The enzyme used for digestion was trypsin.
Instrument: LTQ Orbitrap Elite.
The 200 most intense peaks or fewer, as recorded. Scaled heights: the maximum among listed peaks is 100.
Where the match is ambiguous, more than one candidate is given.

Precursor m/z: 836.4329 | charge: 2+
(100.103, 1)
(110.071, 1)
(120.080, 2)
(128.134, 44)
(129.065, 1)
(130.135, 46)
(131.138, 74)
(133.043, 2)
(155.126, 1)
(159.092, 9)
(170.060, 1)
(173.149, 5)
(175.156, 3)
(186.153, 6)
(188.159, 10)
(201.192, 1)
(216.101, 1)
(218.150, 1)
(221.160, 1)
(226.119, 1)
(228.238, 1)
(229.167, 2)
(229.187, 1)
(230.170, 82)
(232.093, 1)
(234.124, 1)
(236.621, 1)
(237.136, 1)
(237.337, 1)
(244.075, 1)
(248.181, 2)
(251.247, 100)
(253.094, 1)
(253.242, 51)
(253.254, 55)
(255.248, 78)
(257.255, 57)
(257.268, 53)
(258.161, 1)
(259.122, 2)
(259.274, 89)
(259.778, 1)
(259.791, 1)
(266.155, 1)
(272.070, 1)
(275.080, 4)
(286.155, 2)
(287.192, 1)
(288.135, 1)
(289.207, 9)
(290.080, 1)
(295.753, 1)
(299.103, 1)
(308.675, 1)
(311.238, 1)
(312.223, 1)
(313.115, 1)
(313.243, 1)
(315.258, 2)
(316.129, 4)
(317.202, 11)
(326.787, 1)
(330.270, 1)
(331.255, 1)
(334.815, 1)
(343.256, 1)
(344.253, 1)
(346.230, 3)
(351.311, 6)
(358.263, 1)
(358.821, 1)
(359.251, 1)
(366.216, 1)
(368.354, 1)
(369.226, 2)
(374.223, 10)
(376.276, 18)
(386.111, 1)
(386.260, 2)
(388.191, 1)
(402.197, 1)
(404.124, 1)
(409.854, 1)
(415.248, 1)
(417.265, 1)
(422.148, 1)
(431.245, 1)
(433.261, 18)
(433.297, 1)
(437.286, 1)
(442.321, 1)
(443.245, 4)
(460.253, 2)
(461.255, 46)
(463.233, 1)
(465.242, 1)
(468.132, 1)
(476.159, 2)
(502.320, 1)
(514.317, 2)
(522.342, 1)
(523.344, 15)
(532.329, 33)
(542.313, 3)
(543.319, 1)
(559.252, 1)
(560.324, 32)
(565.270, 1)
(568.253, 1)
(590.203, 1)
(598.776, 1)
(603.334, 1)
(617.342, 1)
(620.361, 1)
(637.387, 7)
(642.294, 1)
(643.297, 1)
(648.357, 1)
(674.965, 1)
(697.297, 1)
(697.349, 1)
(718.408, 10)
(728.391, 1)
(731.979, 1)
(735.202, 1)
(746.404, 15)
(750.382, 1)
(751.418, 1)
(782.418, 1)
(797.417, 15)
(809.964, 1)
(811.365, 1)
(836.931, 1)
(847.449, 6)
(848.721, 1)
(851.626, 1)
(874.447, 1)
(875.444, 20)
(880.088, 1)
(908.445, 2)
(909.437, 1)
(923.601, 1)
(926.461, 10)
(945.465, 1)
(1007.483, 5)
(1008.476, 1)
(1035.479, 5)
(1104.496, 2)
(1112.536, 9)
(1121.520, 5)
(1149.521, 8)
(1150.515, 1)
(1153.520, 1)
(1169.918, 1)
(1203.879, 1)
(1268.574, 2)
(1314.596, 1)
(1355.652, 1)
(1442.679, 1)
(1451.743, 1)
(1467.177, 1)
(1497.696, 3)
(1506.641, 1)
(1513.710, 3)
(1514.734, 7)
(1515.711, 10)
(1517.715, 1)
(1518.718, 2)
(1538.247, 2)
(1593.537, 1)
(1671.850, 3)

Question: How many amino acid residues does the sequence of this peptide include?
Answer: The peptide is 10 residues long.

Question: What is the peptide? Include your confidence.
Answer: (tmt)-SGSVWEC(cam)NFK(tmt)
Probability: 99%
Next best: none

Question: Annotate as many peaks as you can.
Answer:
immonium F: 120.080
reporter: 128.134
reporter: 130.135
reporter: 131.138
immonium C(cam): 133.043
immonium W: 159.092
whole tag: 230.170
a1: 289.207
b1: 317.202
a2: 346.230
y1-H2O: 358.263
y1-NH3: 359.251
b2: 374.223
y1: 376.276
int(EC(cam)N-H2O): 386.111
int(EC(cam)N): 404.124
int(C(cam)NF): 422.148
a3: 433.261
b3-H2O: 443.245
b3: 461.255
int(WEC(cam)): 476.159
y2: 523.344
a4: 532.329
b4-H2O: 542.313
b4-H2O iso1: 543.319
b4: 560.324
int(WEC(cam)N): 590.203
y3-NH3: 620.361
y3: 637.387
a5: 718.408
b5-H2O: 728.391
b5: 746.404
y4: 797.417
a6: 847.449
b6: 875.444
y5-H2O: 908.445
y5-NH3: 909.437
y5: 926.461
a7: 1007.483
b7: 1035.479
y6: 1112.536
a8: 1121.520
b8: 1149.521
b8 iso1: 1150.515
y9: 1355.652
precursor: 1671.850

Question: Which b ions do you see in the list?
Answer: b1, b2, b3, b4, b5, b6, b7 and b8.

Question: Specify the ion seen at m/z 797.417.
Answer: That's y4 at m/z 797.417, in other words the last 4 residues (CNFK), charge 1+.

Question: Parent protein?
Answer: WNT inhibitory factor 1 (MGAL_10B008048, A0A8B6DZ40), residues 532 to 541 (not unique: other genes encoding it, 1).

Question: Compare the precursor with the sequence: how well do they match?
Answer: From the calculated m/z, 836.4319, an error of +1.2 ppm follows.